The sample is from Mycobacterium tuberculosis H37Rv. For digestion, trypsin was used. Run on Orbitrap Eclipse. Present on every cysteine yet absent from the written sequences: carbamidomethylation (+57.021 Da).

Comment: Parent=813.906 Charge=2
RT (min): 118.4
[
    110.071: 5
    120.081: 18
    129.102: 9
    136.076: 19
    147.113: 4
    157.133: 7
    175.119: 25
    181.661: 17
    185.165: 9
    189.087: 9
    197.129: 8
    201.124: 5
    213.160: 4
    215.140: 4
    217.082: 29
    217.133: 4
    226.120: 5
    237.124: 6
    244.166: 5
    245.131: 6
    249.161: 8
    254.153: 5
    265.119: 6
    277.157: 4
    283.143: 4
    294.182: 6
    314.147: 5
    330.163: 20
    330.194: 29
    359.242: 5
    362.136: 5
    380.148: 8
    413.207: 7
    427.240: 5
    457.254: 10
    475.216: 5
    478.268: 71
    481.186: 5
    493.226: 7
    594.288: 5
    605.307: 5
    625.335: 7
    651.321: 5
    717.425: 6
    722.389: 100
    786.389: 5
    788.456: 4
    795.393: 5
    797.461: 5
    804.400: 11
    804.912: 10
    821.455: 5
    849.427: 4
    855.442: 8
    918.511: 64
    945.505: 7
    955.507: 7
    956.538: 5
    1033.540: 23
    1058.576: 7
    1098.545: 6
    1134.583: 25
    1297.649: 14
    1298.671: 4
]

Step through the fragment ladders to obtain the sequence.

A neutral mass of 1625.797 Da follows from the precursor at m/z 813.906 with charge 2+.

Take water plus a proton (19.018) as the start and read the y series from the C-terminus:
y1 147.113: +128.095 = K
y2 294.182: +147.069 = F
y4 478.268: +184.086 = a gap (could be P + S, in either order)
y5 625.335: +147.067 = F
y6 722.389: +97.054 = P
y7 821.455: +99.066 = V
y8 918.511: +97.056 = P
y9 1033.540: +115.029 = D
y10 1134.583: +101.043 = T
y11 1297.649: +163.066 = Y
Interval from the last y ion to the full peptide (MH+): 329.16 = a stretch of undetermined residues

b series, read from the N-terminus, beginning at a proton (1.007):
b2 217.082: +216.075 = a gap (could be D + T, or E + S, in either order)
b3 330.163: +113.081 = L/I
b4 493.226: +163.063 = Y

Together the steps give [216.075]LYTDPVPF[184.086]FK, with each open stretch written as its mass. I and L are not distinguished.

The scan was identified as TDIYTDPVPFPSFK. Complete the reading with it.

- TD: calculated 216.075, observed 216.075
- PS: calculated 184.085, observed 184.086
Calculated mass 1625.798 Da; observed 1625.797 Da.

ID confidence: 0.99
Peak identities: y1 at 147.113, y2 at 294.182, y4 at 478.268, y5 at 625.335, y6 at 722.389, y7 at 821.455, y8 at 918.511, y9 at 1033.540, y10 at 1134.583, y11 at 1297.649, b2 at 217.082, b3 at 330.163, b4 at 493.226, y1-H2O at 129.102, y2-NH3 at 277.157, b4-H2O at 475.216, a2 at 189.087, internal-PV at 197.129, internal-PF-CO at 217.133, internal-YT-CO at 237.124, internal-PF at 245.131, internal-YT at 265.119, internal-YTD-H2O at 362.136, internal-YTD at 380.148, internal-TDPV at 413.207, imm(F) at 120.081, imm(Y) at 136.076